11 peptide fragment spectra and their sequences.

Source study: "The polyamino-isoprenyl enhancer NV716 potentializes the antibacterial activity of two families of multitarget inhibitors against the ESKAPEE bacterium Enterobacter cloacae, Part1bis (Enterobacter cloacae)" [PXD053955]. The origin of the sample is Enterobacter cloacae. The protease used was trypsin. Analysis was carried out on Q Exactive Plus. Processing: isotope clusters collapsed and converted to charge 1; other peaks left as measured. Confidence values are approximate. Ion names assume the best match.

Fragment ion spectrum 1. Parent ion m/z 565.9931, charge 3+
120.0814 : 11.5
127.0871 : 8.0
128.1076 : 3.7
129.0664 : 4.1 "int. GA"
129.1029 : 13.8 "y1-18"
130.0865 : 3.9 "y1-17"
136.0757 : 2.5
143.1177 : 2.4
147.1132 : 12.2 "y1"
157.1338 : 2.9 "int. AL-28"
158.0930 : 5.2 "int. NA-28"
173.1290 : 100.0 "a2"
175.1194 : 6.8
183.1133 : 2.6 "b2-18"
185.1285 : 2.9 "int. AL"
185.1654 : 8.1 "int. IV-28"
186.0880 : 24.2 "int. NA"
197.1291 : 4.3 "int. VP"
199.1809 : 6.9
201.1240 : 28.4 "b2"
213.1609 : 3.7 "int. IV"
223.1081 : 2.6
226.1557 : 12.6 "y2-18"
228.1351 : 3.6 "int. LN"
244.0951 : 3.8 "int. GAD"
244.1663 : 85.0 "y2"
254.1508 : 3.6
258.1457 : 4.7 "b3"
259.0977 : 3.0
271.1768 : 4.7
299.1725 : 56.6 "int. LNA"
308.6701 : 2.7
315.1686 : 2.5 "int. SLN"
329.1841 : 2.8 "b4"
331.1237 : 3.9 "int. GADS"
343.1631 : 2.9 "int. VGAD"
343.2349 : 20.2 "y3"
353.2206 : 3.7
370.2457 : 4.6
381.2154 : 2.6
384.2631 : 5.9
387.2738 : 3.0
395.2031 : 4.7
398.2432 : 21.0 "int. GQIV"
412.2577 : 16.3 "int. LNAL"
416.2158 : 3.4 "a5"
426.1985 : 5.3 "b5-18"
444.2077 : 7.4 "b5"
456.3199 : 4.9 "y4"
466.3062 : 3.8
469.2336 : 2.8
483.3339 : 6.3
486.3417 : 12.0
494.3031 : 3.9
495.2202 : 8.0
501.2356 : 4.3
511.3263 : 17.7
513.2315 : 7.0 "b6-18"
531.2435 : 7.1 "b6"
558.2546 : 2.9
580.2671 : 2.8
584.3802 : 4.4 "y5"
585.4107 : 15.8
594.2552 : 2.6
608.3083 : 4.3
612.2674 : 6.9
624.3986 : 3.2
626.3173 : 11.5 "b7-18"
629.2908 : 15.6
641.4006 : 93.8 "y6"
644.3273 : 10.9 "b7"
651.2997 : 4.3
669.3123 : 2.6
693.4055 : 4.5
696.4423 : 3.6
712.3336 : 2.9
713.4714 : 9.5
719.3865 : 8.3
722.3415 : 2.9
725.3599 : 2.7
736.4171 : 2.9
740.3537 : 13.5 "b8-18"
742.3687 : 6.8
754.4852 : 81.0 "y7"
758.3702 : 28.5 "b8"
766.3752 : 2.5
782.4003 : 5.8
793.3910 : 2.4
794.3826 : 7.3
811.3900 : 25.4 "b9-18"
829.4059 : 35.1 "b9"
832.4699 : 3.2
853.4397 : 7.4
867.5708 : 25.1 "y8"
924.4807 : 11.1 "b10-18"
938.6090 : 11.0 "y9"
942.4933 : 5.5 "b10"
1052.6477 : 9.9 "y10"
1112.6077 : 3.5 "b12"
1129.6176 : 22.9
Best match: TVGADSLNALIGQIVPK 99%
PTMs: none | Error: +0.5 ppm | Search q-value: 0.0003 | Residues whose order the peaks leave open: T1-V2

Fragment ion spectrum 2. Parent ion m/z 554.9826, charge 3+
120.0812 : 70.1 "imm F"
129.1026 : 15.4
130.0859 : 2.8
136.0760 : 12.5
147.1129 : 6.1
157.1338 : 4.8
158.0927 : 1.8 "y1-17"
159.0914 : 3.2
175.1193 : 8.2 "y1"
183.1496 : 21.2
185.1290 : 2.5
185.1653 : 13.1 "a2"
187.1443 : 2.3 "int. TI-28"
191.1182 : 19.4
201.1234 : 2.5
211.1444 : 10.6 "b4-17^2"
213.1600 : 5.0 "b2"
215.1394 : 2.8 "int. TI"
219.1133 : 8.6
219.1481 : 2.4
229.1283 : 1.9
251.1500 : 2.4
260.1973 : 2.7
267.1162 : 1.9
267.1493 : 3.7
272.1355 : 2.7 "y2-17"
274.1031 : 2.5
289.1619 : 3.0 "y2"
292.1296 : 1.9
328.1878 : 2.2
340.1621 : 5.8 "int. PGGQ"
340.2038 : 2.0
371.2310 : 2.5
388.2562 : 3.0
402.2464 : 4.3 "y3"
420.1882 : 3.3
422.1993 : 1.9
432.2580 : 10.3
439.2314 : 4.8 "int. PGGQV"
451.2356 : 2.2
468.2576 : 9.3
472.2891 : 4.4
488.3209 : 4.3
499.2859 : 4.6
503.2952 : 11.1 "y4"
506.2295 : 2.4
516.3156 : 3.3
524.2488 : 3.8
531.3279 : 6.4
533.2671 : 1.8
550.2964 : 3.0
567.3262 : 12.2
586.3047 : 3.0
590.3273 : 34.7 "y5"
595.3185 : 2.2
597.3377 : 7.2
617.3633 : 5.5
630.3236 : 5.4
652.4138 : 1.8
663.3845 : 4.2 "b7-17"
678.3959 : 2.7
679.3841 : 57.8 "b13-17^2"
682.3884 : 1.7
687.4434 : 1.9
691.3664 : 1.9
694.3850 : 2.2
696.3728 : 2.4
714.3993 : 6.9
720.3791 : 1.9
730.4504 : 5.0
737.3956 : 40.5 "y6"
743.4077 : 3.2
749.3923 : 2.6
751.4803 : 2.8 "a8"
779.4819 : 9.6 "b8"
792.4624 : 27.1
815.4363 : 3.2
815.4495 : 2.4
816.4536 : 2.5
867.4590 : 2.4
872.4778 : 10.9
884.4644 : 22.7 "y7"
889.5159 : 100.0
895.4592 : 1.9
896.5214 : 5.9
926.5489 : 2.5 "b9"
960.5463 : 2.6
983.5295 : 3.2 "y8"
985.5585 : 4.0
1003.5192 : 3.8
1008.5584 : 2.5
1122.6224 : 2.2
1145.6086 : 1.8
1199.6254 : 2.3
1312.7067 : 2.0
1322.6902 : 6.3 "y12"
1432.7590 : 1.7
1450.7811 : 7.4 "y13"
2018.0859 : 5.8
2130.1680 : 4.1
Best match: LVKPGGQVFFSTINR 99%
PTMs: none | Error: +0.4 ppm | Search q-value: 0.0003 | Residues whose order the peaks leave open: L1-V2, P4-Q7

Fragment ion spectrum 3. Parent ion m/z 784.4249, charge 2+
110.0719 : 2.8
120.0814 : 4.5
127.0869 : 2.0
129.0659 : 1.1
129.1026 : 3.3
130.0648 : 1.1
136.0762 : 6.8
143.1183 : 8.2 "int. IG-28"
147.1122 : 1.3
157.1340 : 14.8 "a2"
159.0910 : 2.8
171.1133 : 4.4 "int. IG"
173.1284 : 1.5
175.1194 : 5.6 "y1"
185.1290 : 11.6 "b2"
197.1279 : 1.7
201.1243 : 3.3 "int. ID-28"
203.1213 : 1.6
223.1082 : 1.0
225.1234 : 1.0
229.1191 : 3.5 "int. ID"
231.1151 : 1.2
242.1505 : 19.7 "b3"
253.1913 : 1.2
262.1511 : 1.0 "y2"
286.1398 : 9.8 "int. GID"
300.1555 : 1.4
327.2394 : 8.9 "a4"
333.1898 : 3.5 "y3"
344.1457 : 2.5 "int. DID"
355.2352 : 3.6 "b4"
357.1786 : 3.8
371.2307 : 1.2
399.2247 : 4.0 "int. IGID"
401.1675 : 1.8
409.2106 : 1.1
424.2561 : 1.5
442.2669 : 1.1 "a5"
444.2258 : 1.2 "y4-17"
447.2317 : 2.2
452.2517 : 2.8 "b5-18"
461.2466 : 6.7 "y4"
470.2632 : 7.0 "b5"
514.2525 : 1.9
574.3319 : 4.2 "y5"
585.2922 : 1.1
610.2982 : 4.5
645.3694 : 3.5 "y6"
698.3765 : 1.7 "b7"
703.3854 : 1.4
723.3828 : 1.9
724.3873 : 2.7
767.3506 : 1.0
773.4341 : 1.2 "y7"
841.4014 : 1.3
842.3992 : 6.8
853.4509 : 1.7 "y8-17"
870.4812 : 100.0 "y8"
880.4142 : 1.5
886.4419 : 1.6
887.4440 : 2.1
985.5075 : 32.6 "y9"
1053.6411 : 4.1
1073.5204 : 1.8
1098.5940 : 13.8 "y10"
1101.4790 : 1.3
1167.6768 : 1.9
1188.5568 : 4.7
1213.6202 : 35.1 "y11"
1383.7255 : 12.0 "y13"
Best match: AIGIDIDPQAIQASR 99%
PTMs: none | Error: -0.8 ppm | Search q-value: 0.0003 | Residues whose order the peaks leave open: A1-I2

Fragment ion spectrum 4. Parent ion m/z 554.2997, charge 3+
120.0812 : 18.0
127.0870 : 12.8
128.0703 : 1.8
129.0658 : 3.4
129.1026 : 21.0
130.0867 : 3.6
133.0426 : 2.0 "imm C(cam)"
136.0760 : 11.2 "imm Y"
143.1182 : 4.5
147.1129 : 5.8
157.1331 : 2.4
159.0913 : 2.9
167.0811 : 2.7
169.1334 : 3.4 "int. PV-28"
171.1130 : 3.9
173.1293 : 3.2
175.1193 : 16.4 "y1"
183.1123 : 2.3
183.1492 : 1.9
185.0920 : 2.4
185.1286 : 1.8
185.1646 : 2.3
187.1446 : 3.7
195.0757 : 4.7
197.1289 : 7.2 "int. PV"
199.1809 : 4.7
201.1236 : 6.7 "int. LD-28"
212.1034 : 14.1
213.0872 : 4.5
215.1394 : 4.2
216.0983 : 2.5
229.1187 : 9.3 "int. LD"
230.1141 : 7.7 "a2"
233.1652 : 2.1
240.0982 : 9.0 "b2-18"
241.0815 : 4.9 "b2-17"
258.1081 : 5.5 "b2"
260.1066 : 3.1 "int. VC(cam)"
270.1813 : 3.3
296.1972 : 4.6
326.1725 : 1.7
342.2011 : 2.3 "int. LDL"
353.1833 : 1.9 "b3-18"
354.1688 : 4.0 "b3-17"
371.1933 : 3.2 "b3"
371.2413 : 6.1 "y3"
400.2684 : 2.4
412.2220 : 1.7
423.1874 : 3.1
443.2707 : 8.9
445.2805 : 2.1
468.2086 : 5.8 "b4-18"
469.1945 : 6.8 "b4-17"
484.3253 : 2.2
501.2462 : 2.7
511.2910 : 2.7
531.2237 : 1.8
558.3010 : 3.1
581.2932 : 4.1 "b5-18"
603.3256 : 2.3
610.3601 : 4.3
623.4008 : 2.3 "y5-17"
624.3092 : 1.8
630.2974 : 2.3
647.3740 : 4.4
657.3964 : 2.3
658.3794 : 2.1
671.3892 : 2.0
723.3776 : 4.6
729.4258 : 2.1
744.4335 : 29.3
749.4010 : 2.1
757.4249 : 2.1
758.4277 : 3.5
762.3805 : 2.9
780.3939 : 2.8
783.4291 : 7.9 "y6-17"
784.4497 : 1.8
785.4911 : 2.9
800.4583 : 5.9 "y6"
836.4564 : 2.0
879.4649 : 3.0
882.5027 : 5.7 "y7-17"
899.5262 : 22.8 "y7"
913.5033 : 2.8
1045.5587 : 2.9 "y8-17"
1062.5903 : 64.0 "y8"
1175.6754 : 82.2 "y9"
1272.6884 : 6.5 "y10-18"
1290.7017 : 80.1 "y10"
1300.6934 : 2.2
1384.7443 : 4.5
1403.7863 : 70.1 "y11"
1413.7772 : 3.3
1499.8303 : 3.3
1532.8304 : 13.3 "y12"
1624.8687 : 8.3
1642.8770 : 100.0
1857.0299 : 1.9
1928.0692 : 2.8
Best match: QELDLYVC(cam)LRPVR 99%
PTMs: carbamidomethylation on C8 | Error: +0.4 ppm | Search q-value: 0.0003 | Residues whose order the peaks leave open: C8-R10, P11-V12

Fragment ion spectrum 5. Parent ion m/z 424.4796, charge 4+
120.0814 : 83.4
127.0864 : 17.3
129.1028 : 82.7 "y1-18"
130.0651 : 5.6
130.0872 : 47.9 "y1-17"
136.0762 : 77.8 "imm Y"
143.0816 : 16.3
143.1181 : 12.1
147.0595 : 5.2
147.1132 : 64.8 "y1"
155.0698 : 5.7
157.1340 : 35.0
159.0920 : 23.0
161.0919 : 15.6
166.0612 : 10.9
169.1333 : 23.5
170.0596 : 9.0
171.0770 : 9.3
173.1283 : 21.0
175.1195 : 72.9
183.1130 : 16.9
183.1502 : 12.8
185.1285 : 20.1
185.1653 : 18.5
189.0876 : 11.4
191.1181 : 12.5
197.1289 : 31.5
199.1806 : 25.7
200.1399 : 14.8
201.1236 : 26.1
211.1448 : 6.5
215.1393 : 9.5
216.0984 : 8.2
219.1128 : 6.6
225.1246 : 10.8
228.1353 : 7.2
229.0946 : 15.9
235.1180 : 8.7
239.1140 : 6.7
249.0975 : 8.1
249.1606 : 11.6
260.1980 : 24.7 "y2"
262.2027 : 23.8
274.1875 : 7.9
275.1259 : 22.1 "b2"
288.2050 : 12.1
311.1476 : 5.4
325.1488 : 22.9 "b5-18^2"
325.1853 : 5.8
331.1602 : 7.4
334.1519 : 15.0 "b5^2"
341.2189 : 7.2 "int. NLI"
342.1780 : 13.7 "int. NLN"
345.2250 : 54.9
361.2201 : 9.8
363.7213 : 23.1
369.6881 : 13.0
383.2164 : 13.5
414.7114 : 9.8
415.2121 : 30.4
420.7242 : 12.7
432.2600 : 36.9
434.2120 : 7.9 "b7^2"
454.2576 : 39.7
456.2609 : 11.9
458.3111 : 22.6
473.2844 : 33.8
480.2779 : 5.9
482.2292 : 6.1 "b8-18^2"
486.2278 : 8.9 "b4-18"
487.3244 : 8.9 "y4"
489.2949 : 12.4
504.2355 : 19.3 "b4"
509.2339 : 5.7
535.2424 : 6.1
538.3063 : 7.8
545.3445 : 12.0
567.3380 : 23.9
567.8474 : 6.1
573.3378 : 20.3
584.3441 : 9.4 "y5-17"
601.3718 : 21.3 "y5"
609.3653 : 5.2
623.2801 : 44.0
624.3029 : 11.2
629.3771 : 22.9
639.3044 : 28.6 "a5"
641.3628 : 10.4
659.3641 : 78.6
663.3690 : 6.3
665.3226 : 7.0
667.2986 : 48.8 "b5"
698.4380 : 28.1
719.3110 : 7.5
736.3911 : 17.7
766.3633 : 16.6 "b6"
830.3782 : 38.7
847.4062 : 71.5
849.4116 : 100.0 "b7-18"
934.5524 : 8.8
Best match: HHQTYVTNLNNLIK 99%
PTMs: none | Error: -0.4 ppm | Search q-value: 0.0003 | Residues whose order the peaks leave open: Q3-T4, N8-L9, N11-L12

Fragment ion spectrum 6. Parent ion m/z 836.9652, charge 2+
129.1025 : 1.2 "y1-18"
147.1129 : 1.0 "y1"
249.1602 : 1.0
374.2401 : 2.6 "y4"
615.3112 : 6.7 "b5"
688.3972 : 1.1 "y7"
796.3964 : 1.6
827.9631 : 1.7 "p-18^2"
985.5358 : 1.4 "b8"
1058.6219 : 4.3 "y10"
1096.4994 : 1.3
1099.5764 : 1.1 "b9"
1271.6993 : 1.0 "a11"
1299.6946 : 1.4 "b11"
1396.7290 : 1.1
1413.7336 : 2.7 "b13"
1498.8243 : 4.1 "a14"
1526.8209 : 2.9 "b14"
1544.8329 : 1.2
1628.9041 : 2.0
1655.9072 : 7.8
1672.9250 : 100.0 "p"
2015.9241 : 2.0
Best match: TRELDKLENSLGGIK 90%
PTMs: none | Error: +0.2 ppm | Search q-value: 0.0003 | Residues whose order the peaks leave open: T1-D5, K6-E8, S10-L11

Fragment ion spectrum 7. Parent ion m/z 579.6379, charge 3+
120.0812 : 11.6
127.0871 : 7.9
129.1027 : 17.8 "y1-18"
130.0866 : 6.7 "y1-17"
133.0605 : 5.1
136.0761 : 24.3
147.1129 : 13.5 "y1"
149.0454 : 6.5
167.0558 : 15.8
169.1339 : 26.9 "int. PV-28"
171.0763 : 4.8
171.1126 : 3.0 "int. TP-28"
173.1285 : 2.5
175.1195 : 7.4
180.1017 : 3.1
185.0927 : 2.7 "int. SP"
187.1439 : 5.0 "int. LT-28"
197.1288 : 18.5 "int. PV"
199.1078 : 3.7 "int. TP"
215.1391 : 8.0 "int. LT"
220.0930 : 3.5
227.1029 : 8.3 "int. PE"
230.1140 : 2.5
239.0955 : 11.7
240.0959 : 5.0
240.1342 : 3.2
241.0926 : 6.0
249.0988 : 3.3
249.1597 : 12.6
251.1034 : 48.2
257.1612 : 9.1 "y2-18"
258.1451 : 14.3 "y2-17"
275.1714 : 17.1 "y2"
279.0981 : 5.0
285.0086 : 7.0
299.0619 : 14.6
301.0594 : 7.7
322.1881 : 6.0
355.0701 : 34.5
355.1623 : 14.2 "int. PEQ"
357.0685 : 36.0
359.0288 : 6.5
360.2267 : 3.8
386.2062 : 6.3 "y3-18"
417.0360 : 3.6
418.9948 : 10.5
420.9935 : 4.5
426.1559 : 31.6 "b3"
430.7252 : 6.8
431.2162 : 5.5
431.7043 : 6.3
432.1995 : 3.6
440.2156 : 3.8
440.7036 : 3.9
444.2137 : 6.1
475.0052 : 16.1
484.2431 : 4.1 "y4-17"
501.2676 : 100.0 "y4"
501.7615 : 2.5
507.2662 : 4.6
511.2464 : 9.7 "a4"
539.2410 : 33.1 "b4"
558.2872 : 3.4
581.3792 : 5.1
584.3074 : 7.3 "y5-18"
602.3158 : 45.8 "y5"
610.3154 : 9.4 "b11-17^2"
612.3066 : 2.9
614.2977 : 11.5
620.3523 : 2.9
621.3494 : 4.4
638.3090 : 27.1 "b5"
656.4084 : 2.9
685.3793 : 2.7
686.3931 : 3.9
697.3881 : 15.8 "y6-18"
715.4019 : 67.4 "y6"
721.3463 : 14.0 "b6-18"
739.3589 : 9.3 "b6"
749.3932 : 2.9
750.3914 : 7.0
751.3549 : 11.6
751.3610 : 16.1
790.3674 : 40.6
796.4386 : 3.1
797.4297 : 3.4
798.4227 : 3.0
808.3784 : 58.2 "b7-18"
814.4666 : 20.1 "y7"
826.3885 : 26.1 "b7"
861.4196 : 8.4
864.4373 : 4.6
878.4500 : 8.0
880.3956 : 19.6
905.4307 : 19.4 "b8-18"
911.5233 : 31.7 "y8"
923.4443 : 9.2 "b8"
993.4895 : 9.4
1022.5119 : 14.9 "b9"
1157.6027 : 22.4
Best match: C(cam)QHIVTSPVLTPEQK 99%
PTMs: carbamidomethylation on C1 | Error: -0.5 ppm | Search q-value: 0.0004 | Residues whose order the peaks leave open: C1-H3, P12-E13

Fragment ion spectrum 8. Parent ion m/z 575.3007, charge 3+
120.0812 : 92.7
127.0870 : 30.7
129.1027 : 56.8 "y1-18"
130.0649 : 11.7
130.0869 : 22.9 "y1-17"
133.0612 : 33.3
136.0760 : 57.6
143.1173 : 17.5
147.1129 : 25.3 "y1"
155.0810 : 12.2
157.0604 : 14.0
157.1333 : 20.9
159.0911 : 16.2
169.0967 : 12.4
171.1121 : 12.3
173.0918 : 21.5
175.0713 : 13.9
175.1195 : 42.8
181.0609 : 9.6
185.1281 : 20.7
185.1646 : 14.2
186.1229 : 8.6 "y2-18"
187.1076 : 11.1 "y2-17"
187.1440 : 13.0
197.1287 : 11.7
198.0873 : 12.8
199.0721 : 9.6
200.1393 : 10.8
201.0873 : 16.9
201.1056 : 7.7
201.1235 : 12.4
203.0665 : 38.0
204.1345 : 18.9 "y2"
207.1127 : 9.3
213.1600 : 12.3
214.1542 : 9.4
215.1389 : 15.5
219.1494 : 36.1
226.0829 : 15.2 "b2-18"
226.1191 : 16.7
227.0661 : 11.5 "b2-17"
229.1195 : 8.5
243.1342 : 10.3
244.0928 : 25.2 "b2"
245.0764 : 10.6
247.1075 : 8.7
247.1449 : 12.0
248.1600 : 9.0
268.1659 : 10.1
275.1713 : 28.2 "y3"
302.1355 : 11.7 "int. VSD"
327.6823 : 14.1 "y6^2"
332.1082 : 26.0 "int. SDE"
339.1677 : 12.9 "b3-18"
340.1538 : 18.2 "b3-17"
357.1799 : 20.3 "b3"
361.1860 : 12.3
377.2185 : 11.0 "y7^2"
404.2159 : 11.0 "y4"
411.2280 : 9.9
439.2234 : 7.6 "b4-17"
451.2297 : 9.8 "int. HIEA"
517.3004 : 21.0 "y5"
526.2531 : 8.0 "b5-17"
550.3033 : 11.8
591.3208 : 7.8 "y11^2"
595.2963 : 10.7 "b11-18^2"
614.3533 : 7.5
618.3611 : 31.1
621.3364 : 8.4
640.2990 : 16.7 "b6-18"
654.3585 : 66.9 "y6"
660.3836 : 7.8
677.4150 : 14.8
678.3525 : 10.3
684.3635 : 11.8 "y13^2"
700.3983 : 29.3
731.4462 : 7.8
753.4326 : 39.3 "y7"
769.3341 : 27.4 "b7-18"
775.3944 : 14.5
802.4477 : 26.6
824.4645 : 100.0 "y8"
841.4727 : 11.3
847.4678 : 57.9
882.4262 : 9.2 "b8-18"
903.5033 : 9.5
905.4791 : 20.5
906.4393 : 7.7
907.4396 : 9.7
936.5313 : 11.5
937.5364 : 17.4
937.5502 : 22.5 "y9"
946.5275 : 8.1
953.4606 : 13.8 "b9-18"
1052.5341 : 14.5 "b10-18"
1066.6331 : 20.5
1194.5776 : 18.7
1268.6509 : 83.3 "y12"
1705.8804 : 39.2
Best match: QDLVSDEIAVHIEAGK 99%
PTMs: none | Error: +0.8 ppm | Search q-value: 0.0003 | Residues whose order the peaks leave open: Q1-D2, D6-E7

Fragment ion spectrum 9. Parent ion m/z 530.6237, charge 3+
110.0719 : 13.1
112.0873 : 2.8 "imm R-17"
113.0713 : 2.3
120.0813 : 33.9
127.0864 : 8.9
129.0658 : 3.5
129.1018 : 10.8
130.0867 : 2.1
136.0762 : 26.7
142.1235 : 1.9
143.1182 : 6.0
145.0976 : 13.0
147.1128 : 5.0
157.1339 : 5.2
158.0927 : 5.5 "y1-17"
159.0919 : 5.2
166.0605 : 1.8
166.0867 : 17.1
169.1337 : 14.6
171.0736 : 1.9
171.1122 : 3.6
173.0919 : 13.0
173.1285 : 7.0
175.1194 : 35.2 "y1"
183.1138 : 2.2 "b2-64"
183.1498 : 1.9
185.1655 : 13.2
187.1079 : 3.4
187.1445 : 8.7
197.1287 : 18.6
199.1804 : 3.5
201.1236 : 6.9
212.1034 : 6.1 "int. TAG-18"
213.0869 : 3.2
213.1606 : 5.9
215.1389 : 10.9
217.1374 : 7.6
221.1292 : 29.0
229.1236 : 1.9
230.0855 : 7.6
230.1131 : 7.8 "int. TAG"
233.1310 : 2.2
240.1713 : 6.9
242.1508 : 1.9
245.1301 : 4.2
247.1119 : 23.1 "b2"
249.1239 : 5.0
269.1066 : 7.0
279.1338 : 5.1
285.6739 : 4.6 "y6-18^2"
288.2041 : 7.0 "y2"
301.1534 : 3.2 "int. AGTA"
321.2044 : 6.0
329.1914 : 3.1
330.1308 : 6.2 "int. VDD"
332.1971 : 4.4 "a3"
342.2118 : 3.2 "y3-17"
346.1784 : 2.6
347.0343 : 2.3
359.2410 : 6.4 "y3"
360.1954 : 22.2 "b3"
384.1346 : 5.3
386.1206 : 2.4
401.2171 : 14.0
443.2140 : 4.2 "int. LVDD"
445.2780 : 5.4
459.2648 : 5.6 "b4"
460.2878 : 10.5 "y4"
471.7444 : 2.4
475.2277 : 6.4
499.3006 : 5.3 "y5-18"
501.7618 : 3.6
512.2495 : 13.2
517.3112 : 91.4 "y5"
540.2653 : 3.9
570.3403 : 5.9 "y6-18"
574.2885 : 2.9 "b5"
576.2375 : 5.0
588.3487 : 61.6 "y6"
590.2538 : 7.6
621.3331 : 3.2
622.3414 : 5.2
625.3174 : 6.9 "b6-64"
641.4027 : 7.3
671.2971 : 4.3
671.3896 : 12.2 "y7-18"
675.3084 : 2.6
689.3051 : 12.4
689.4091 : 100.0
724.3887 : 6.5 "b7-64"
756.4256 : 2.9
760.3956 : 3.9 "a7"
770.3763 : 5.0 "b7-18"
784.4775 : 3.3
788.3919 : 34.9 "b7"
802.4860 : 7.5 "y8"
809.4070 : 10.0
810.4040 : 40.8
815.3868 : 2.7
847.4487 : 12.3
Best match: VM(ox)LVDDVITAGTAIR 99%
PTMs: oxidation on M2 | Error: -0.1 ppm | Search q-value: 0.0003 | Residues whose order the peaks leave open: V1-M2, D6-V7, I8-T9

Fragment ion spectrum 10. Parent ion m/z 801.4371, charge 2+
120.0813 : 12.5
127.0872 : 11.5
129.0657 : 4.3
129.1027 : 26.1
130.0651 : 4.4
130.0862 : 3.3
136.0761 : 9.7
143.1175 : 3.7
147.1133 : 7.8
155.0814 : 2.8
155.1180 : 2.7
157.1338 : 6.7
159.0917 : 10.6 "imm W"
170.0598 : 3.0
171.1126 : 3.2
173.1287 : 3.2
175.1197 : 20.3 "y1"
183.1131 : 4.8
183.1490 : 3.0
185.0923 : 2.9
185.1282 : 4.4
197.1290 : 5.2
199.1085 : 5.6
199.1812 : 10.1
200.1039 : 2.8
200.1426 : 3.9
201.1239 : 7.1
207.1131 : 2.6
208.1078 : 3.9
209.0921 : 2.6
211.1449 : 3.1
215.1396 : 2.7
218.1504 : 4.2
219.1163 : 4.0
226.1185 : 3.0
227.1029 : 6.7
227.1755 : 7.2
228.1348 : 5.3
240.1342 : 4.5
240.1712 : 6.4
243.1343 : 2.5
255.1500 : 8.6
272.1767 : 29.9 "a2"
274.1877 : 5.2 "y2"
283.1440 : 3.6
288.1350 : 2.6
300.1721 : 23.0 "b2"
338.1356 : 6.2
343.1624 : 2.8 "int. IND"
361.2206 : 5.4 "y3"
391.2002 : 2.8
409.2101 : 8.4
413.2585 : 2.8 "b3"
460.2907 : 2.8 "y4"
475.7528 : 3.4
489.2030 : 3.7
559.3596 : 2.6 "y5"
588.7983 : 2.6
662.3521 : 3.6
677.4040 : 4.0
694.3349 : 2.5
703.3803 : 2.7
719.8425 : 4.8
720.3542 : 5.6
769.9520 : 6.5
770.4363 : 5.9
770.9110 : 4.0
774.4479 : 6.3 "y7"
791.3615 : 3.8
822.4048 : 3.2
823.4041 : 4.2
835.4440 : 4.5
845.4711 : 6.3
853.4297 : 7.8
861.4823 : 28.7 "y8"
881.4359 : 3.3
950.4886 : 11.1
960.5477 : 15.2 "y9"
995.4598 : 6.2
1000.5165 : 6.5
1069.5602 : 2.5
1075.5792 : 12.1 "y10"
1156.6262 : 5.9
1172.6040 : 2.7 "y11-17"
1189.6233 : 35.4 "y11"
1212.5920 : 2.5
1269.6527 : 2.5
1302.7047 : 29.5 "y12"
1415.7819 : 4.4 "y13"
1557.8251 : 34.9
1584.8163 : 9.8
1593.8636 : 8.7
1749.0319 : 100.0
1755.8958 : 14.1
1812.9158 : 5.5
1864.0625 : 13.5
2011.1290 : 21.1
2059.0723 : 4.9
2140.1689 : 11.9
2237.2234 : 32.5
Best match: WLINDVSSQVVSVR 99%
PTMs: none | Error: +1.5 ppm | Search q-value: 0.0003 | Residues whose order the peaks leave open: S8-Q9

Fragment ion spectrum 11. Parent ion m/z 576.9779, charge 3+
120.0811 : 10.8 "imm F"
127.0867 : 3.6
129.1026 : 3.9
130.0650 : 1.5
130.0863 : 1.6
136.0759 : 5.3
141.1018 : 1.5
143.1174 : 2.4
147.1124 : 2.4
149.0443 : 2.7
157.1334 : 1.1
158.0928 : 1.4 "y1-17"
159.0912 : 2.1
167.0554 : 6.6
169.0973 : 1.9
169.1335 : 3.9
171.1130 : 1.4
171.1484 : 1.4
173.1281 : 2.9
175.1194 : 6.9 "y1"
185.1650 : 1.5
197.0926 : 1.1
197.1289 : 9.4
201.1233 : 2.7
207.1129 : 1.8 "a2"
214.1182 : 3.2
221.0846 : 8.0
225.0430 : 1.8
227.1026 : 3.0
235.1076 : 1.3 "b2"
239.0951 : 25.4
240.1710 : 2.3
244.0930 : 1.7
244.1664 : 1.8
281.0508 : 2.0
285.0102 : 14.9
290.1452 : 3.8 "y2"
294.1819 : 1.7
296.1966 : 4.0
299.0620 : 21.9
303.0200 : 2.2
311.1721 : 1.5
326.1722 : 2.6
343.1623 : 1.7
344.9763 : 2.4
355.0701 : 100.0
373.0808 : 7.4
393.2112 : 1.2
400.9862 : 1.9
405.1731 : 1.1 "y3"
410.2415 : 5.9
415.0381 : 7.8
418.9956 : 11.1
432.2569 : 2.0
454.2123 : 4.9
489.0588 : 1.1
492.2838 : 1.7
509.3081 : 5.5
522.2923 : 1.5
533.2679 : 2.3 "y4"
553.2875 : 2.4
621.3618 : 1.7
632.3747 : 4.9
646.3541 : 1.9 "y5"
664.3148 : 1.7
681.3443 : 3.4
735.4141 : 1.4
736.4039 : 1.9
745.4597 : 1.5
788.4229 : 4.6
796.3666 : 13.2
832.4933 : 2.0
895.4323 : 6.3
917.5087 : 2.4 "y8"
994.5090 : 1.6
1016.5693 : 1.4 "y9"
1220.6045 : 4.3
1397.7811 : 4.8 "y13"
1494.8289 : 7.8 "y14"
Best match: FSPPANVVSAILKDDR 90%
PTMs: none | Error: -5.1 ppm | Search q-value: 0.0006 | Residues whose order the peaks leave open: F1-S2, P4-V7, S9-I11
Probable co-eluting peptide: VNPVVPEVVNQVC(cam)FK, 3+, precursor 576.64. Ions: y1 = 147.1124, b2 = 214.1182, y2 = 294.1819, b3 = 311.1721, b4 = 410.2415, y3 = 454.2123, b5 = 509.3081, y5 = 681.3443